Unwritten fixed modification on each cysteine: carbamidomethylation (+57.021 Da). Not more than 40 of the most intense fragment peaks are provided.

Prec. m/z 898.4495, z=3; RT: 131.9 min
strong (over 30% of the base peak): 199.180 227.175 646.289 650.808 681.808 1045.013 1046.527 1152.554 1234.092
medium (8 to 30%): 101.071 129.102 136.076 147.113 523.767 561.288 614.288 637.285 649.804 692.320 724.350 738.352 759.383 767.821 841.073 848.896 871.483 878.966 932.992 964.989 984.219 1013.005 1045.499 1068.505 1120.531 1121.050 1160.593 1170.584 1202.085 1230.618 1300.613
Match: ILYSQCGDVM[+15.9949]RALGQNPTNAEVLK (confidence 90%)
PTMs: oxidation on M10 | Theoretical neutral mass: 2692.3313 Da | Precursor error: -1.7 ppm | Intensity explained: 38% | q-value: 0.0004 | Order taken from the database: S4-Q5, G7-D8, V9-N16, P17-L23
Explained peaks:
mz,ion
147.113,y1 +K
871.483,y8
878.966,y16^2
964.989,y18^2 +GD
1045.013,y19^2 +C
1152.554,y21^2 +SQ
1234.092,y22^2 +Y
227.175,b2 +IL
129.102,y1-H2O
932.992,y18-CH4SO^2
1013.005,y19-CH4SO^2
1202.085,y22-CH4SO^2
199.180,a2
101.071,imm Q
136.076,imm Y

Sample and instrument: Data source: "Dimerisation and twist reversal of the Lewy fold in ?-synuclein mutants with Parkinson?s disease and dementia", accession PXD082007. The biological material was derived from Homo sapiens. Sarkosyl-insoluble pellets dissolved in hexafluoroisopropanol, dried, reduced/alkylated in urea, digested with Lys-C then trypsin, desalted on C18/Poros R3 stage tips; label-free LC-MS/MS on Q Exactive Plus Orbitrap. Sample details: material: brain; extract: sarkosyl-insoluble fraction; method: label-free LC-MS/MS, Q Exactive Plus. The enzyme used for digestion was trypsin. Spectra were acquired by HCD fragmentation.